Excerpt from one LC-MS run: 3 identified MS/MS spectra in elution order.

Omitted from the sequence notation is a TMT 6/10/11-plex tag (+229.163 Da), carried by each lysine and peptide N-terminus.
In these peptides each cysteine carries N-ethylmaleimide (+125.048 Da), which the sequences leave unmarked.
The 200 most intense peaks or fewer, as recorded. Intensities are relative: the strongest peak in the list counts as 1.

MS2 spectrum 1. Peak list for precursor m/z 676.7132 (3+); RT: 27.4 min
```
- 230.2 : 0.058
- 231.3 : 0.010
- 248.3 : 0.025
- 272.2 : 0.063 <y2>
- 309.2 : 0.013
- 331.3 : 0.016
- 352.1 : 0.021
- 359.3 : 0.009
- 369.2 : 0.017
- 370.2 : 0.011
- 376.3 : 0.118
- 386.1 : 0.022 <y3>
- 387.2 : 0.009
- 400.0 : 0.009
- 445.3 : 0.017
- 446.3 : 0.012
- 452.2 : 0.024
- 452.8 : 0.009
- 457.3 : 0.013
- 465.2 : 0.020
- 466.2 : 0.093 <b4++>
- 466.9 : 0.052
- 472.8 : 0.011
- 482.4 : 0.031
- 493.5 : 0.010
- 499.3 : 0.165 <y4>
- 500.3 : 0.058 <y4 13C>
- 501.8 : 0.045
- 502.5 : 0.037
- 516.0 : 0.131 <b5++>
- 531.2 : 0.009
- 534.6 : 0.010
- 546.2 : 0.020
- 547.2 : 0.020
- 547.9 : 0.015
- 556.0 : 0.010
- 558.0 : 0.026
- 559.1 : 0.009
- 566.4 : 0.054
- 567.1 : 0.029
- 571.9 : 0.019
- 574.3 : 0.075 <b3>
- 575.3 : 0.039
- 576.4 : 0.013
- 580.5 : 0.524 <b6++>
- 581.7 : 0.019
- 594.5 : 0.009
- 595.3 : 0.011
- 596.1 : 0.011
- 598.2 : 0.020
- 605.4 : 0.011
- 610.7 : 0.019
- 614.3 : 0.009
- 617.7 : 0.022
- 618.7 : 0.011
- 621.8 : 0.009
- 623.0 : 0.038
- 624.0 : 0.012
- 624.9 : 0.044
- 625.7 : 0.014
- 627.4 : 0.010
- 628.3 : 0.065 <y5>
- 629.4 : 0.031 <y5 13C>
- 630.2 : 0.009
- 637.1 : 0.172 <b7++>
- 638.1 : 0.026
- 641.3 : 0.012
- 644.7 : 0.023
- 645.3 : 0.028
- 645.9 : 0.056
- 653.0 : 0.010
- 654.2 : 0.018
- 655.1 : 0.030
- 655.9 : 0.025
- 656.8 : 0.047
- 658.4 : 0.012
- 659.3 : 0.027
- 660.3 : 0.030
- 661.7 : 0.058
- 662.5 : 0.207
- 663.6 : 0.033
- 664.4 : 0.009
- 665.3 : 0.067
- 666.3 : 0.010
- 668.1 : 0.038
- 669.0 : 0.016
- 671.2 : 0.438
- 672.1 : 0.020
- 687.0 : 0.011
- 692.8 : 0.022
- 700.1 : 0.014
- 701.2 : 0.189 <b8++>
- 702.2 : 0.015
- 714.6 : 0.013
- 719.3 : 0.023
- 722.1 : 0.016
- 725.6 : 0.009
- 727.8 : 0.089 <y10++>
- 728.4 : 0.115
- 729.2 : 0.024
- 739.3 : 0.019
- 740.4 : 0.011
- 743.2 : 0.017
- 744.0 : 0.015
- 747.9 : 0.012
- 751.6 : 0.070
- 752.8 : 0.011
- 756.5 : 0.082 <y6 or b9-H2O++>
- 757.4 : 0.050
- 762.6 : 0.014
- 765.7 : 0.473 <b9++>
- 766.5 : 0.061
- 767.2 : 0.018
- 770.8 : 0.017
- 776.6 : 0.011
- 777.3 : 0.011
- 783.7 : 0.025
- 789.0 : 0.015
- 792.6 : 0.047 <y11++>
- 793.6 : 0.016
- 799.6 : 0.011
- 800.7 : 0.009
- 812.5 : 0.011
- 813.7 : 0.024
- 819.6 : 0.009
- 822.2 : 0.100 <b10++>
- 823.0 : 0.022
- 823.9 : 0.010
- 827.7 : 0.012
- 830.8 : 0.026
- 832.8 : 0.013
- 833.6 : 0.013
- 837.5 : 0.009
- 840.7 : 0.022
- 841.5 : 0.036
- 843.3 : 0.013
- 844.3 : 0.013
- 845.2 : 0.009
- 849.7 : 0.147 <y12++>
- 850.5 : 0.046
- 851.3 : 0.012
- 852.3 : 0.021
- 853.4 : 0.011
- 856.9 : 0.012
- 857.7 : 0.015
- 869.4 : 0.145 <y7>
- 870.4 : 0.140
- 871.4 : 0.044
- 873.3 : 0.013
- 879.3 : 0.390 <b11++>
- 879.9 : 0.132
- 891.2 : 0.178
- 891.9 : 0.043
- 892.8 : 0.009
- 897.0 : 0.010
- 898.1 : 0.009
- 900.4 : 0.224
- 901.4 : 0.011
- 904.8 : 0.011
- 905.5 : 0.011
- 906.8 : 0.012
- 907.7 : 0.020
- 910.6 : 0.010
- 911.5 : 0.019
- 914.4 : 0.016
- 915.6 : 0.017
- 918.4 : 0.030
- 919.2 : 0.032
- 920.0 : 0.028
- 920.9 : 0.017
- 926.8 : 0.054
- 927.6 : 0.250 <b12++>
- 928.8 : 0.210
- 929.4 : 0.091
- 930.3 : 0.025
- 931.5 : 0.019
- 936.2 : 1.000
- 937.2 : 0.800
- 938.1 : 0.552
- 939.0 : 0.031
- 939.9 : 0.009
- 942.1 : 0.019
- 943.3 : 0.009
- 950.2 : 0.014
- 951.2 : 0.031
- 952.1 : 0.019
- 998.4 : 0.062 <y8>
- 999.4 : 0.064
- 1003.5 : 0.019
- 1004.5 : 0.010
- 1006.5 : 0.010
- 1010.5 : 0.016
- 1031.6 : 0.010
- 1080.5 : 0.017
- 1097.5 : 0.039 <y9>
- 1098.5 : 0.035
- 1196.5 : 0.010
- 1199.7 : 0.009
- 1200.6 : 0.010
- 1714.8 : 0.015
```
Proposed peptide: TNEKVELQELND(-18.01)R
Estimated confidence: high
Calculated mass: 2027.1053 Da
Residues the ladder does not order: none

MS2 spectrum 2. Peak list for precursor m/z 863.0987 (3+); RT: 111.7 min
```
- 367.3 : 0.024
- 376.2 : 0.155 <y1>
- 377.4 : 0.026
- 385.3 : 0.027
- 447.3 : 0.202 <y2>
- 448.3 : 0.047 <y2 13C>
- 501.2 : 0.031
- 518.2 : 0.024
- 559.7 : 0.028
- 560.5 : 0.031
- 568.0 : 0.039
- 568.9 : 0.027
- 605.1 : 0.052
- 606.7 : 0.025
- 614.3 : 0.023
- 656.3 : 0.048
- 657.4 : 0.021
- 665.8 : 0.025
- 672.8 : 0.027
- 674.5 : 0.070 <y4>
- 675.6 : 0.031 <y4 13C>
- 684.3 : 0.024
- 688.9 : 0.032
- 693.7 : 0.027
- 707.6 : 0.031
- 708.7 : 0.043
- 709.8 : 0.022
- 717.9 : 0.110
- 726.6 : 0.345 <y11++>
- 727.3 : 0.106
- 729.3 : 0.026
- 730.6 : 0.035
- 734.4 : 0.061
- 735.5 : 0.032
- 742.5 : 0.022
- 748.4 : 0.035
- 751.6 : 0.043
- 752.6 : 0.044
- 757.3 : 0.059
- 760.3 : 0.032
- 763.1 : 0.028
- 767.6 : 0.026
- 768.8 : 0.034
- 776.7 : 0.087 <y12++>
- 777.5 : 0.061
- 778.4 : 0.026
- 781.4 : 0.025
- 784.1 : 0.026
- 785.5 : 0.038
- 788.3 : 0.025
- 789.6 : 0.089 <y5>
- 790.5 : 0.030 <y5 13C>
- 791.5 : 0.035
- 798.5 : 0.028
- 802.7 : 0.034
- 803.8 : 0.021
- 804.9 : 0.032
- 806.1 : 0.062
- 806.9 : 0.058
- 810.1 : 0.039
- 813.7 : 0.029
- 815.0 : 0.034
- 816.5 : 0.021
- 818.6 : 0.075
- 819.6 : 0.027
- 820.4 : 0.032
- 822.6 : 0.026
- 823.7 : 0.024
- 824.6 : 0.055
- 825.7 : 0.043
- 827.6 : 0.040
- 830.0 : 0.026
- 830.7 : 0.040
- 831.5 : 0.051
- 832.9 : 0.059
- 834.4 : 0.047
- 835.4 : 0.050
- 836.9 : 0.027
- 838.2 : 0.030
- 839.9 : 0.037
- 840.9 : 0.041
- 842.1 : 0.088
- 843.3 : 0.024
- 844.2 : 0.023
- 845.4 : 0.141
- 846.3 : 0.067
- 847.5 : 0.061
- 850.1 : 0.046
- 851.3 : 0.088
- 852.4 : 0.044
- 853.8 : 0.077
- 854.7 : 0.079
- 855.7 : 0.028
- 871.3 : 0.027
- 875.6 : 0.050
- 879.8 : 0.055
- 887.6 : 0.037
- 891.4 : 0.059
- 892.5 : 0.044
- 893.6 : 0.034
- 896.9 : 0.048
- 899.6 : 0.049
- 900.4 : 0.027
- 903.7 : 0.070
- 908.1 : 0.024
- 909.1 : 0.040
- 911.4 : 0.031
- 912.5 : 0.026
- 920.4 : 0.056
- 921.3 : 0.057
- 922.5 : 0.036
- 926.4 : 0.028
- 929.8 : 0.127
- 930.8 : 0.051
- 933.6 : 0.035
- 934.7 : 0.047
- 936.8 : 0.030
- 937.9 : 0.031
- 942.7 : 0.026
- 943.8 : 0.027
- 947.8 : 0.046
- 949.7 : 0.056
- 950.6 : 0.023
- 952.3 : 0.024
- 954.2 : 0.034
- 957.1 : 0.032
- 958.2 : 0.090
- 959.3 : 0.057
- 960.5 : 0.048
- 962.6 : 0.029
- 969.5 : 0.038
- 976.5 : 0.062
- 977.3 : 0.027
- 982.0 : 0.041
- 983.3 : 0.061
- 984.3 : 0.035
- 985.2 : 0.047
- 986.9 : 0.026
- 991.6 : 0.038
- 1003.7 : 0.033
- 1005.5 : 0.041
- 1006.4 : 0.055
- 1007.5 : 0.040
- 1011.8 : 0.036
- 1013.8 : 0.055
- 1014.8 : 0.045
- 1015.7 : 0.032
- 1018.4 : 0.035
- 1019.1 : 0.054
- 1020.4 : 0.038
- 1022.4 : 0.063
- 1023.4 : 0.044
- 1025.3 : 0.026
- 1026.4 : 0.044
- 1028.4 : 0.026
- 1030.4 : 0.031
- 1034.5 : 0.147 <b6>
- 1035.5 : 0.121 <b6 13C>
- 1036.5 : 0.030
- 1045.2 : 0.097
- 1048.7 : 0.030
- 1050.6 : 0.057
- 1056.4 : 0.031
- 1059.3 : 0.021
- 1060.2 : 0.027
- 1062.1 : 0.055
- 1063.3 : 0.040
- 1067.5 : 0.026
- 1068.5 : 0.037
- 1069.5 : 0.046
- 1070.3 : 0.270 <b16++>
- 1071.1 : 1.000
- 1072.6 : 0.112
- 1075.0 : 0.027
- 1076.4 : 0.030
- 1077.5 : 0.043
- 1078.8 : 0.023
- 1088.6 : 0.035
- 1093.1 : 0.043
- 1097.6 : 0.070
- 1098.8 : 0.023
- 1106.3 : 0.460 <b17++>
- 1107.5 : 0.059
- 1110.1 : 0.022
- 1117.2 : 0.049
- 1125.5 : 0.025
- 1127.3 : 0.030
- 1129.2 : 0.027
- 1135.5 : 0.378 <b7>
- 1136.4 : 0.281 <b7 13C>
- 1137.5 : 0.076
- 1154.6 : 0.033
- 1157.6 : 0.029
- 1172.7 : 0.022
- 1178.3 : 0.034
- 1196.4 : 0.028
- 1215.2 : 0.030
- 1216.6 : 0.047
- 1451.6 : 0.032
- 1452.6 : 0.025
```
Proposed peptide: FDSNCITPGTEFMDNLAK with an M+1 precursor
Estimated confidence: very high
Calculated mass: 2585.2548 Da
From protein: 5'-3' exoribonuclease 2 (Xrn2, Q9DBR1)
Species: Mus musculus
Residues the ladder does not order: F1-I6, P8-M13, N15-L16

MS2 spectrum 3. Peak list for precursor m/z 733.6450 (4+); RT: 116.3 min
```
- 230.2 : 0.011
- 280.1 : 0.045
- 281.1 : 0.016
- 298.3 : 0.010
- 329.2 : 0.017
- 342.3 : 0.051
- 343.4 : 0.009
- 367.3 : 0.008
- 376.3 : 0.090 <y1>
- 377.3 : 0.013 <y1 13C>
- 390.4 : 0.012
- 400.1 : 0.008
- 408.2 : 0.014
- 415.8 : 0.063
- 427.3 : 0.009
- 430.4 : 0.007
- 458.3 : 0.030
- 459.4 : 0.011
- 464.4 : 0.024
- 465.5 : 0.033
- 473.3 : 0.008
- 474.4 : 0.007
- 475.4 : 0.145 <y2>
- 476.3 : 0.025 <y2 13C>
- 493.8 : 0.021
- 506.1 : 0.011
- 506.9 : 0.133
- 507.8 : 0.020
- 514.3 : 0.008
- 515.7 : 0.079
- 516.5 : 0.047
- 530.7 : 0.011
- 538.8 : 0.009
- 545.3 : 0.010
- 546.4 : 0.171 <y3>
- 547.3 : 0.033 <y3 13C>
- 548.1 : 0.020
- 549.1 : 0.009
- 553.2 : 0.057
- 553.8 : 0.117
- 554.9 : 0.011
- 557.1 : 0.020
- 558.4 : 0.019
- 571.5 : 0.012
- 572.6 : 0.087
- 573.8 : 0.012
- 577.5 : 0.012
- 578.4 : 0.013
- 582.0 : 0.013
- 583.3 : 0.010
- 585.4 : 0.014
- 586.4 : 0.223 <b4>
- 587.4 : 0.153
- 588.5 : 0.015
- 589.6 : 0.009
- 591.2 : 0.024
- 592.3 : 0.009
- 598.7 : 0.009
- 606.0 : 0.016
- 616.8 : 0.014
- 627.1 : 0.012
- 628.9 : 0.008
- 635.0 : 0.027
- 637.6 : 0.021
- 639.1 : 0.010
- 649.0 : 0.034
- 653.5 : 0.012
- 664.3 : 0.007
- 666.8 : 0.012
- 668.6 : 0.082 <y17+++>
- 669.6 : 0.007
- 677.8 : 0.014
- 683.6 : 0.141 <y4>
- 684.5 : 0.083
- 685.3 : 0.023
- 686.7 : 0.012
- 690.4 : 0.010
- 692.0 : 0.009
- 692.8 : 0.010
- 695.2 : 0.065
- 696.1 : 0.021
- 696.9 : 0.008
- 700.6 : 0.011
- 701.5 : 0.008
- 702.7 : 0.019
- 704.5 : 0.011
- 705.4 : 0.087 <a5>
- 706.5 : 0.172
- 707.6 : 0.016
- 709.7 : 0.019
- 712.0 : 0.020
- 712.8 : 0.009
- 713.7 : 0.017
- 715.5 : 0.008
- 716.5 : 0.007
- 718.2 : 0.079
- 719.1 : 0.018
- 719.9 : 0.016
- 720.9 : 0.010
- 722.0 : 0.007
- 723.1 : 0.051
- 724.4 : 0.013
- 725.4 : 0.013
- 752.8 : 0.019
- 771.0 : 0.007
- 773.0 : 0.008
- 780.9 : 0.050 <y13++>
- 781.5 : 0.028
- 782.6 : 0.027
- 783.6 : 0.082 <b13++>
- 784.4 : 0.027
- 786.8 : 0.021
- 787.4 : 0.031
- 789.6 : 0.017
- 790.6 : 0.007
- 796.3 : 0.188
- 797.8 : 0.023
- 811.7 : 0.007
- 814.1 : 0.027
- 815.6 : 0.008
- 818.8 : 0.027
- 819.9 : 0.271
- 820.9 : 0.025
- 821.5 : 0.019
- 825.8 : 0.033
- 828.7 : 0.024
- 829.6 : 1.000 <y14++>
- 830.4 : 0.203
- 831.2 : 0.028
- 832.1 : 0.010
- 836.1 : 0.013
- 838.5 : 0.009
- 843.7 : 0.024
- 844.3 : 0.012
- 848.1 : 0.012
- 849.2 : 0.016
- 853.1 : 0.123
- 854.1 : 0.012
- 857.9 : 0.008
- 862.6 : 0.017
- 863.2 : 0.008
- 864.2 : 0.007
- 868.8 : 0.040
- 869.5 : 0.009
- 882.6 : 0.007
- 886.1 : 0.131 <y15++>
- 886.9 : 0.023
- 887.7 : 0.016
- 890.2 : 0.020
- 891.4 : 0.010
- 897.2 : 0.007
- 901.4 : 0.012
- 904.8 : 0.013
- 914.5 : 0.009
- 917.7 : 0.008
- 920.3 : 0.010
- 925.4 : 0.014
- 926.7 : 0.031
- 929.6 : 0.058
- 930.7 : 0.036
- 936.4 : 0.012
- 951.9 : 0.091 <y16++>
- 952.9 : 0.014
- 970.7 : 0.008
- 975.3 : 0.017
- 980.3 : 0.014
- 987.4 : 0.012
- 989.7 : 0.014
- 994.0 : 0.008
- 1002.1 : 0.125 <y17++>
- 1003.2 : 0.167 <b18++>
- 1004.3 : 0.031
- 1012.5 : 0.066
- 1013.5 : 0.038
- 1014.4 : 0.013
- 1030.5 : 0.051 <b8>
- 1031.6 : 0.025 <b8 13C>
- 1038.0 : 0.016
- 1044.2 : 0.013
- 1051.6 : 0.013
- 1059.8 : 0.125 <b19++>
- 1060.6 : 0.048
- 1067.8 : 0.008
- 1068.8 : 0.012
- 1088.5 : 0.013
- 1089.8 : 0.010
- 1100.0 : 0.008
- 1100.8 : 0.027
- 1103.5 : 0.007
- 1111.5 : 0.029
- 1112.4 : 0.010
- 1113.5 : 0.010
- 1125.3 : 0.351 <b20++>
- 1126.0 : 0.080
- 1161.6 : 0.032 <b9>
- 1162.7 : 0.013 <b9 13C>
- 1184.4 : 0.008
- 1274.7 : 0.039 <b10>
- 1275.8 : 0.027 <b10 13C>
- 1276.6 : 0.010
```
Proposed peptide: VEGAFPVTMLPGDGVGPELMHAVK with a sodium ion in place of a proton (+21.982 Da); the site is not settled
Estimated confidence: high
From protein: Isocitrate dehydrogenase [NAD] subunit, mitochondrial (Idh3b, Q91VA7)
Species: Mus musculus

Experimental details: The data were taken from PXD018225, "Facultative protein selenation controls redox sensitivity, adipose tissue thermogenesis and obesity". The sample analysed here came from Mus musculus. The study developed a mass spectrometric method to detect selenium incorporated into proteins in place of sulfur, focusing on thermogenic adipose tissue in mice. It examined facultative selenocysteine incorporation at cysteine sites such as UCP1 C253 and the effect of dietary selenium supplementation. The proteins were cleaved with trypsin. The measurements used LTQ Orbitrap Velos as the mass spectrometer and CID for fragmentation. Fragment tolerance: 0.5 m/z.